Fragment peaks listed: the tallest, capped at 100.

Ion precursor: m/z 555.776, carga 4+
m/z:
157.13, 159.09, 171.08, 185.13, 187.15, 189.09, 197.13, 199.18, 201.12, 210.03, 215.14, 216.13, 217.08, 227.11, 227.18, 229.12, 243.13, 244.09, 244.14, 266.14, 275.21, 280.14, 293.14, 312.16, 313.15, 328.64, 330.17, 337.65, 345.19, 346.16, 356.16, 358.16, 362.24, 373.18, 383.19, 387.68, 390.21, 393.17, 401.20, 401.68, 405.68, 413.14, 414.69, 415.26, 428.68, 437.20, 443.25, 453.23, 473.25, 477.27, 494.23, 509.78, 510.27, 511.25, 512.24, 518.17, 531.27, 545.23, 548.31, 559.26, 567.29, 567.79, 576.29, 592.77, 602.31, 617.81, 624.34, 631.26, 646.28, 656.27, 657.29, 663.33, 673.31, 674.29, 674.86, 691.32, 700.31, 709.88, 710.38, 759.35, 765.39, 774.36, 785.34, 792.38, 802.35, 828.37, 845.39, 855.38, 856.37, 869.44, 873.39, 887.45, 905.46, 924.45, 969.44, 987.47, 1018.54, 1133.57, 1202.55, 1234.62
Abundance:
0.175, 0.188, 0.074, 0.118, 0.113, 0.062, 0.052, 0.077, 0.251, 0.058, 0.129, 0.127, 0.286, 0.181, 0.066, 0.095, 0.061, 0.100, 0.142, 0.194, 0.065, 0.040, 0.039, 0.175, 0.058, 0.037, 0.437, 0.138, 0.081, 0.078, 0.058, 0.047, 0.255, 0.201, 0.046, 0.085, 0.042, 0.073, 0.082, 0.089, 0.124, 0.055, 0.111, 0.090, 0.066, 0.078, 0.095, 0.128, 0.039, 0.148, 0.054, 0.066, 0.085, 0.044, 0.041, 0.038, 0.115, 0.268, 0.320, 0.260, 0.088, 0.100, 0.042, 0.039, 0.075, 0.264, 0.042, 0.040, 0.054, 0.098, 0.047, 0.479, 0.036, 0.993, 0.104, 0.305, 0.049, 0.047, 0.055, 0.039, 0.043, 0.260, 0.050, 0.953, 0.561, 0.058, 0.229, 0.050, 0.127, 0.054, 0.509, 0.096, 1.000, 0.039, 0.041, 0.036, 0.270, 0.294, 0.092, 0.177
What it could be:
1. SREWDQALTDILEDADSKK (0.99)
Modified residues: none | Chemical formula: C94H150N26O36 | Intensity explained: 82% | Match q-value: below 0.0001 | Species: Gibberella zeae | Neutral mass: 2219.075 Da
What each peak is: y2 (275.21), y3 (362.24), y4 (477.27), y5 (548.31), y6 (663.33), y7 (792.38), y8 (905.46), y8 2+ (453.23), y9 (1018.54), y9 2+ (509.78), y10 (1133.57), y10 2+ (567.29), y11 (1234.62), y11 2+ (617.81), y13 2+ (709.88), y16 2+ (924.45), b2 (244.14), b3 (373.18), b4 (559.26), b4 2+ (280.14), b5 (674.29), b5 2+ (337.65), b6 (802.35), b6 2+ (401.68), b7 (873.39), b7 2+ (437.20), b10 (1202.55), y7-H2O (774.36), y7-H2O 2+ (387.68), y8-H2O (887.45), y14-NH3 2+ (765.39), b2-NH3 (227.11), b3-NH3 (356.16), b5-H2O 2+ (328.64), b7-H2O (855.38), b7-NH3 (856.37), b7-NH3 2+ (428.68), b8-NH3 (969.44), b10-H2O 2+ (592.77), a3 (345.19), a4 (531.27), a7 (845.39), AL-CO internal (157.13), AL internal (185.13), LT-CO internal (187.15), TD-CO internal (189.09), LT-H2O internal (197.13), IL-CO internal (199.18), DI-CO internal (201.12), LT internal (215.14), SK internal (216.13), TD internal (217.08), IL internal (227.18), DI internal (229.12), LE internal (243.13), DQ internal (244.09), LTD-H2O internal (312.16), LTD internal (330.17), LED internal (358.16), ALTD internal (401.20), LTDI internal (443.25), immonium W (159.09), y9 2+ 13C (510.27), y10 2+ 13C (567.79), y13 2+ 13C (710.38)

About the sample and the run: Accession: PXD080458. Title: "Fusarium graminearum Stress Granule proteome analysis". Organism of origin: Fusarium graminearum. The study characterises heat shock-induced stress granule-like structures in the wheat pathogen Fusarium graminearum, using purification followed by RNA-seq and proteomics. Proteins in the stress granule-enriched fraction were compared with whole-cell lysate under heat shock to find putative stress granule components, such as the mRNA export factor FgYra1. Recorded for this sample: extract: stress granule-enriched fraction. The sample was digested using trypsin. Instrument | Q Exactive.